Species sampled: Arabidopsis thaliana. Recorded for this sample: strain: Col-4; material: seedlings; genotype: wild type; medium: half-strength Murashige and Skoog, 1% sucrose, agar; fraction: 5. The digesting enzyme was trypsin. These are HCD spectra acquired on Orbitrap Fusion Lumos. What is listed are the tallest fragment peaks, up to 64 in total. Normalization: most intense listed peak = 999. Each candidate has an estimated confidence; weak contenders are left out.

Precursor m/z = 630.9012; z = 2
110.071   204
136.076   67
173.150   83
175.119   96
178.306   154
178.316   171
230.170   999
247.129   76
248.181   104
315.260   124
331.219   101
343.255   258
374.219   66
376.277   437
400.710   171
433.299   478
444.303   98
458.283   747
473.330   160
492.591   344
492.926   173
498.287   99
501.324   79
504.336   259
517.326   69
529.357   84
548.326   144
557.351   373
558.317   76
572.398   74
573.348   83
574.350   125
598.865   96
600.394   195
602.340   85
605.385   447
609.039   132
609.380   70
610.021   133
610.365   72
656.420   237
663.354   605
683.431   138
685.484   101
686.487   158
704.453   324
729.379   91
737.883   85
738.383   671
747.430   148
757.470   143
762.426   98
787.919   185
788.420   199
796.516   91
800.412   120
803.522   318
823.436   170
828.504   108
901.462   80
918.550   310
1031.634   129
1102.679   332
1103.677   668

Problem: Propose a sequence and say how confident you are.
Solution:
* (+229.16)-LDVVTAGK(+229.16) [very strong]

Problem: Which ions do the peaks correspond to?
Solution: 376.277 [y1+], 433.299 [y2+], 504.336 [y3+], 605.385 [y4+], 704.453 [y5+], 803.522 [y6+], 918.550 [y7+], 343.255 [b1+], 458.283 [b2+], 557.351 [b3+], 656.420 [b4+], 757.470 [b5+], 828.504 [b6+], 315.260 [a1+], 529.357 [a3+], 230.170 [tag ion]

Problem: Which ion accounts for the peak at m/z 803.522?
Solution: The ion y6+ accounts for m/z 803.522: the last 6 residues (VVTAGK), charge 1+.